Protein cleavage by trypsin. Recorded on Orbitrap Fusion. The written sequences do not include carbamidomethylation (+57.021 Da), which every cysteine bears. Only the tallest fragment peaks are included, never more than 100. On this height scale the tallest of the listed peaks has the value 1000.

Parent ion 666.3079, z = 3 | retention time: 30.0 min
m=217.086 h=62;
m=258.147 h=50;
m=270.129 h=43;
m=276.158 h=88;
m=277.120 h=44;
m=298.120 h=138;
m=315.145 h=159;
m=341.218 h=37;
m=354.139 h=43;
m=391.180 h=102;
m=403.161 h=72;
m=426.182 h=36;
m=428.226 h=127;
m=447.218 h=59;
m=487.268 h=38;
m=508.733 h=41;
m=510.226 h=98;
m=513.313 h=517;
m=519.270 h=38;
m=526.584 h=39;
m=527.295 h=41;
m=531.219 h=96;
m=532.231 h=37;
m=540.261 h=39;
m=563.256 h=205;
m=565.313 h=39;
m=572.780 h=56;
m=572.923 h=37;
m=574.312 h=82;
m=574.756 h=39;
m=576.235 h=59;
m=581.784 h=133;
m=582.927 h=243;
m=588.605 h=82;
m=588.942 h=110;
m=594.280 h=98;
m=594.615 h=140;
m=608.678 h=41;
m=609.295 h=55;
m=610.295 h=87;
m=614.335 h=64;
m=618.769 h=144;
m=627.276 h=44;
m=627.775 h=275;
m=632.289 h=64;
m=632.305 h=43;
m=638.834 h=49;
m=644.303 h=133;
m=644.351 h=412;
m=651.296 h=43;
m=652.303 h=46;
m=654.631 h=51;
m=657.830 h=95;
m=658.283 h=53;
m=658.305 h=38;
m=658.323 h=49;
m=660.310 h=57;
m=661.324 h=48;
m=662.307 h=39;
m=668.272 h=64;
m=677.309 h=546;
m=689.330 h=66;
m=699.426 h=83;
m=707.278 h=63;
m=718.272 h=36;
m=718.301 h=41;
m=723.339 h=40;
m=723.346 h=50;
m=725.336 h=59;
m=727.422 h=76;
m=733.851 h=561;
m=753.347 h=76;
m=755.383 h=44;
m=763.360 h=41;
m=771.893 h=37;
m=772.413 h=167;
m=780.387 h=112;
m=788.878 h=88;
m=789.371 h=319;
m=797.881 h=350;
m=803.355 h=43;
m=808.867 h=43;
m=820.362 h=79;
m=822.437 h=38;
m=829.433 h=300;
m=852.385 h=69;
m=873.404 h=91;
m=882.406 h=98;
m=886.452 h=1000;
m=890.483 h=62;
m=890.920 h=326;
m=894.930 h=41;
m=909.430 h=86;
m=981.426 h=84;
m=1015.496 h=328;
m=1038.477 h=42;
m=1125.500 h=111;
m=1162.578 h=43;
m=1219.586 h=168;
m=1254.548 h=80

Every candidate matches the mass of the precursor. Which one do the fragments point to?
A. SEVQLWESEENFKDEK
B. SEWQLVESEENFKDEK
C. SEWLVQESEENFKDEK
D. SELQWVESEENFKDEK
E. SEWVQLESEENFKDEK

Best fit: B
Totals of matched b and y ions: 12 for A, 17 for B, 14 for C, 14 for D and 14 for E.

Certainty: high
Labelled peaks: 276.158: y2, 391.180: y3, 519.270: y4, 780.387: y6, 909.430: y7, 1038.477: y8, 1125.500: y9, 563.256: y9++, 1254.548: y10, 627.775: y10++, 677.309: y11++, 733.851: y12++, 797.881: y13++, 890.920: y14++, 594.280: y14+++, 403.161: b3, 531.219: b4, 644.303: b5, 258.147: y2-H2O, 763.360: y6-NH3, 618.769: y10-H2O++, 725.336: y12-NH3++, 788.878: y13-H2O++, 789.371: y13-NH3++, 882.406: y14-NH3++, 627.276: b5-NH3, 852.385: b14-H2O++, 660.310: parent-H2O+++, 341.218: internal QLV, 428.226: internal WQL, 527.295: internal WQLV, 594.615: y14+++ iso1
Likely also present: IGFEGGQMPLQR, 2+, precursor 666.84. Ions: 513.313: y4, 644.351: y5, 772.413: y6, 820.362: b8, 829.433: y7, 886.452: y8, 1015.496: y9, 1219.586: y11